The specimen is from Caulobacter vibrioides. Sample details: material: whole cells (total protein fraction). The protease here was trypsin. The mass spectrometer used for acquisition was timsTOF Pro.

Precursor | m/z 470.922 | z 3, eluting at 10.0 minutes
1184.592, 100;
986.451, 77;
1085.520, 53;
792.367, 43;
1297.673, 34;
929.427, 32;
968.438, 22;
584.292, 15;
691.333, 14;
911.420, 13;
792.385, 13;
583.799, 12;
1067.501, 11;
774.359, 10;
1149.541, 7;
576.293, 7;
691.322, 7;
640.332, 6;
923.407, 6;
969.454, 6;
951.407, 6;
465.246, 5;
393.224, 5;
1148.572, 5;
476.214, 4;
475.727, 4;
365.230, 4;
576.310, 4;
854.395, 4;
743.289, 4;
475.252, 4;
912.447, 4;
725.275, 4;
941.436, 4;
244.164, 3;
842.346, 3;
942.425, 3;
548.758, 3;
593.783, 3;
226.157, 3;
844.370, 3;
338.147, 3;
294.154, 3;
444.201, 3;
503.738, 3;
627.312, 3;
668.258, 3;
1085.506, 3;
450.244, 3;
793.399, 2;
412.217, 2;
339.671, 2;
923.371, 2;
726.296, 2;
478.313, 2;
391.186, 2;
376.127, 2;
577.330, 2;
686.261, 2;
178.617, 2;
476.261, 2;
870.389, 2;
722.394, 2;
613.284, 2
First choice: IIVVGHTDTSGSPK (confidence 99%)
Modified residues: none | Elemental formula: C61H103N17O21 | Calculated mass: 1409.7514 Da | Bond coverage: 10 of 13 | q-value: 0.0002 | From protein: OmpA-like domain-containing protein (B7Z12_04175, A0A258DC07) | Protein positions: 329-342 | Measured neutral mass: 1409.744 Da | Order taken from the database: S10-S12, P13-K14
Annotation:
1184.592, 100 = y12;
986.451, 77 = y10;
1085.520, 53 = y11;
792.367, 43 = y8;
1297.673, 34 = y13;
929.427, 32 = y9;
968.438, 22 = y10-H2O;
584.292, 15 = y12-NH3++;
691.333, 14 = unknown;
911.420, 13 = y9-H2O;
792.385, 13 = unknown;
583.799, 12 = y12-H2O++;
1067.501, 11 = y11-H2O;
774.359, 10 = y8-H2O;
1149.541, 7 = unknown;
576.293, 7 = y6;
691.322, 7 = y7;
640.332, 6 = y13-H2O++;
923.407, 6 = unknown;
969.454, 6 = unknown;
951.407, 6 = unknown;
465.246, 5 = parent-NH3+++;
393.224, 5 = internal VVGH;
1148.572, 5 = unknown;
476.214, 4 = unknown;
475.727, 4 = unknown;
365.230, 4 = unknown;
576.310, 4 = unknown;
854.395, 4 = unknown;
743.289, 4 = unknown;
475.252, 4 = y5;
912.447, 4 = unknown;
725.275, 4 = unknown;
941.436, 4 = unknown;
244.164, 3 = y2;
842.346, 3 = unknown;
942.425, 3 = unknown;
548.758, 3 = unknown;
593.783, 3 = unknown;
226.157, 3 = unknown;
844.370, 3 = unknown;
338.147, 3 = unknown;
294.154, 3 = internal VGH;
444.201, 3 = unknown;
503.738, 3 = unknown;
627.312, 3 = unknown;
668.258, 3 = unknown;
1085.506, 3 = unknown;
450.244, 3 = unknown;
793.399, 2 = unknown;
412.217, 2 = unknown;
339.671, 2 = unknown;
923.371, 2 = unknown;
726.296, 2 = unknown;
478.313, 2 = unknown;
391.186, 2 = unknown;
376.127, 2 = unknown;
577.330, 2 = unknown;
686.261, 2 = unknown;
178.617, 2 = unknown;
476.261, 2 = unknown;
870.389, 2 = unknown;
722.394, 2 = unknown;
613.284, 2 = unknown